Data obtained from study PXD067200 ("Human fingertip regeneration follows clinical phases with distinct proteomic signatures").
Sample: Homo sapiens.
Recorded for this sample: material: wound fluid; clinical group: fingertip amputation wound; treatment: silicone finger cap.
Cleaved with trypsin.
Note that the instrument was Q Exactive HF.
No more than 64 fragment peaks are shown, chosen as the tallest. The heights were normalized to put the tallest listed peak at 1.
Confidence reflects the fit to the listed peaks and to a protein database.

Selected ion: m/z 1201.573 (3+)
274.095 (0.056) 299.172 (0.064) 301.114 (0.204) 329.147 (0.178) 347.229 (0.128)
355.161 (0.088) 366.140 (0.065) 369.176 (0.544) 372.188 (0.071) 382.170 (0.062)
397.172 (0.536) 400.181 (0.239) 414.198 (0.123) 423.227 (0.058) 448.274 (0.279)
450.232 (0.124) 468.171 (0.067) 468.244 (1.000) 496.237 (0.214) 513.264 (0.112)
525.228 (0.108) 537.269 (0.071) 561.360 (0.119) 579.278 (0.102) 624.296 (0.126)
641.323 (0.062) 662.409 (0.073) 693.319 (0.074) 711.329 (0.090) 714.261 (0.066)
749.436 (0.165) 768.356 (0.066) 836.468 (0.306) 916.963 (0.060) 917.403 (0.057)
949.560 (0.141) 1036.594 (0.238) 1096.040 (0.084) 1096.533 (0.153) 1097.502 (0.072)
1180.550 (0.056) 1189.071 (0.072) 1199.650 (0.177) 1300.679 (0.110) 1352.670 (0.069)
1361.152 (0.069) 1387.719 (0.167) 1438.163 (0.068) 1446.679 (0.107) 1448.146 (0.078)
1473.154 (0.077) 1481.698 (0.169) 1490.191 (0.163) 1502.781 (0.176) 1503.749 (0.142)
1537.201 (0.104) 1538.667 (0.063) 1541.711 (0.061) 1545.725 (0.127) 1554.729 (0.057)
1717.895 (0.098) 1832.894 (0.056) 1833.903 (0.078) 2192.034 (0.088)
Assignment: VDNALQ(-nh3)SGNSQESVTEQDSKDSTYSLSSTLTLSK
Reliability: more likely than not, 65%
Alternative assignments: none of these (less likely, 35%)
Measured neutral mass: 3601.697 Da
Assignments:
274.095 (0.056)[?] 299.172 (0.064)[int. NAL] 301.114 (0.204)[int. DNA] 329.147 (0.178)[b3] 347.229 (0.128)[y3]
355.161 (0.088)[?] 366.140 (0.065)[?] 369.176 (0.544)[int. LQ(-nh3)SG] 372.188 (0.071)[a4] 382.170 (0.062)[b4-H2O]
397.172 (0.536)[?] 400.181 (0.239)[b4] 414.198 (0.123)[int. DNAL] 423.227 (0.058)[?] 448.274 (0.279)[y4]
450.232 (0.124)[?] 468.171 (0.067)[?] 468.244 (1.000)[?] 496.237 (0.214)[b5-NH3] 513.264 (0.112)[b5]
525.228 (0.108)[?] 537.269 (0.071)[?] 561.360 (0.119)[y5] 579.278 (0.102)[?] 624.296 (0.126)[b6]
641.323 (0.062)[?] 662.409 (0.073)[y6] 693.319 (0.074)[b7-H2O] 711.329 (0.090)[b7] 714.261 (0.066)[?]
749.436 (0.165)[y7] 768.356 (0.066)[b8] 836.468 (0.306)[y8] 916.963 (0.060)[y17++] 917.403 (0.057)[?]
949.560 (0.141)[y9] 1036.594 (0.238)[y10] 1096.040 (0.084)[y20++] 1096.533 (0.153)[y20++ M+1] 1097.502 (0.072)[b11]
1180.550 (0.056)[y22-NH3++] 1189.071 (0.072)[y22++] 1199.650 (0.177)[y11] 1300.679 (0.110)[y12] 1352.670 (0.069)[?]
1361.152 (0.069)[y25++] 1387.719 (0.167)[y13] 1438.163 (0.068)[y27-NH3++] 1446.679 (0.107)[y27++] 1448.146 (0.078)[?]
1473.154 (0.077)[?] 1481.698 (0.169)[y28-NH3++] 1490.191 (0.163)[y28++] 1502.781 (0.176)[y14] 1503.749 (0.142)[?]
1537.201 (0.104)[y29-NH3++] 1538.667 (0.063)[?] 1541.711 (0.061)[?] 1545.725 (0.127)[y29++] 1554.729 (0.057)[?]
1717.895 (0.098)[y16] 1832.894 (0.056)[y17] 1833.903 (0.078)[y17 M+1] 2192.034 (0.088)[?]